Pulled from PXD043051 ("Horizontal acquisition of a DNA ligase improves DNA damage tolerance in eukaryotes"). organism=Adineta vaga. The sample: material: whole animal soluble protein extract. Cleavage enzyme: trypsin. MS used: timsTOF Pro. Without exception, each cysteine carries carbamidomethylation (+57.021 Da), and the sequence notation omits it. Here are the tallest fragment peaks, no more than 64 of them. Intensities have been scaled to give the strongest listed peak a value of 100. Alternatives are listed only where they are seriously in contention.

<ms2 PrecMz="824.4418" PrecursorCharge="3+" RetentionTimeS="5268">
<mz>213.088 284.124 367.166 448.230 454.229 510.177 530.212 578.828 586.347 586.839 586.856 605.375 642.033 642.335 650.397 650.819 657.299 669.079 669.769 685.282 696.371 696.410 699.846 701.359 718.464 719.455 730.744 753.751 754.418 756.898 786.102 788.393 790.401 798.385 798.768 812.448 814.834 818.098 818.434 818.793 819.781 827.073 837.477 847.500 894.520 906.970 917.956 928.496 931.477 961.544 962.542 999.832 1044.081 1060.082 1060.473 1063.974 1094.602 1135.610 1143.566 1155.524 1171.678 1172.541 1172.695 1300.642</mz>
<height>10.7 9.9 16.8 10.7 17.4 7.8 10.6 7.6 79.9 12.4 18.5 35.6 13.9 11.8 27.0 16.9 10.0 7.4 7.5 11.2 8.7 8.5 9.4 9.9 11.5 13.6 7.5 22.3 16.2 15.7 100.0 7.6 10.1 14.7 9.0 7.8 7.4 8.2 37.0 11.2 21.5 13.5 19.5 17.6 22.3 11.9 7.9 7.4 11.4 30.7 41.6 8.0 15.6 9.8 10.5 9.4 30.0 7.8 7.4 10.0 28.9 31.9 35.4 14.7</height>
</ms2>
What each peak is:
y5	605.375
y6	718.464
y7	847.500
y8	961.544
y10	1171.678
y10 2+	586.347
y11 2+	650.397
y14 2+	837.477
y16 2+	962.542
y17 2+	1044.081
y18 2+	1094.602
y19 3+	753.751
y20 3+	786.102
b2	213.088
b3	284.124
b6	685.282
b7	798.385
b10	1172.541
b11	1300.642
b11 2+	650.819
b4-H2O	367.166
a6	657.299
precursor-H2O 3+	818.434
internal PLNE	454.229
Leading candidate: DPATYHICTLKPLNEIFALVR
Est. probability: 99%
Elemental formula: C113H179N29O31S
Precursor error: -0.3 ppm
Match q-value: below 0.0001